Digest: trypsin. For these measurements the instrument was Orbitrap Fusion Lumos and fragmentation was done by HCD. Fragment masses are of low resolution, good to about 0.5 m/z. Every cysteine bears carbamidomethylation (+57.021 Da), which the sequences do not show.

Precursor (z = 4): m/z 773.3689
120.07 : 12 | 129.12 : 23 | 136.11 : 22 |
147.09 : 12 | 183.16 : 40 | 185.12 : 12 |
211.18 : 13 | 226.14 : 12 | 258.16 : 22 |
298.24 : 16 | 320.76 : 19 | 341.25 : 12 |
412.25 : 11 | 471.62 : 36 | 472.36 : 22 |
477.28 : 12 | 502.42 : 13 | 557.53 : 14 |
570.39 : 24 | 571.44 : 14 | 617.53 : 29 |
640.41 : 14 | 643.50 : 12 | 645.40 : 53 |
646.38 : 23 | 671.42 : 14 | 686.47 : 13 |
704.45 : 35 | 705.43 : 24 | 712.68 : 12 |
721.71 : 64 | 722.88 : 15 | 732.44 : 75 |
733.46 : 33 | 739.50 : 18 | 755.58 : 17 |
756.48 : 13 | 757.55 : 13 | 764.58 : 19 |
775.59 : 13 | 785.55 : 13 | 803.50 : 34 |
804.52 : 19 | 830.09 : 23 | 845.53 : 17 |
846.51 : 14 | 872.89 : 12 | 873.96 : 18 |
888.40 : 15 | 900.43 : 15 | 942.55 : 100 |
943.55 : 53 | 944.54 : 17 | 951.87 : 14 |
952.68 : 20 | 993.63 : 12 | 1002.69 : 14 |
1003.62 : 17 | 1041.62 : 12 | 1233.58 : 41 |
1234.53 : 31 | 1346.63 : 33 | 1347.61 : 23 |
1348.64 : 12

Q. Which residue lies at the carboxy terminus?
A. K, lysine.

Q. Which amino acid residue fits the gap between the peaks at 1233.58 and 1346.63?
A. Between the peaks lies a gap of 113.05, matching leucine or isoleucine (L/I), for which the residue mass is 113.08.

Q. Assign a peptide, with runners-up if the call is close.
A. YAVHVTCGDDDIPKSPFM[Oxidation]VPISPAGDASK
Confidence in the match: very high
Alternative assignments: none found

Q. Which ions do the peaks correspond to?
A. y10 942.55 | y8 732.44 | y7 645.40 | y10 isotope 943.55 | b11 1233.58 | a7 803.50 | y8 isotope 733.46 | b12 1346.63 | b11 isotope 1234.53 | b11^2 617.53 | b5 570.39 | b15^2 830.09 | b12 isotope 1347.61 | y1-H2O 129.12 | y7 isotope 646.38 | Y immonium 136.11 | y9 845.53 | b9 1003.62 | b8 888.40 | b6 671.42 | b17^2 951.87 | b9^2 502.42 | y1 147.09 | y11 1041.62 | F immonium 120.07 | y5 477.28

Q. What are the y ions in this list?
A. y1, y5, y7, y8, y9, y10 and y11.

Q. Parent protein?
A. Calponin-homology (CH) domain-containing protein (A0A913WYH0), residues 935 to 963 (shared; other genes: 1).

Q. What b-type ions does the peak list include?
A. b5, b6, b8, b9, b11, b12, b15 and b17.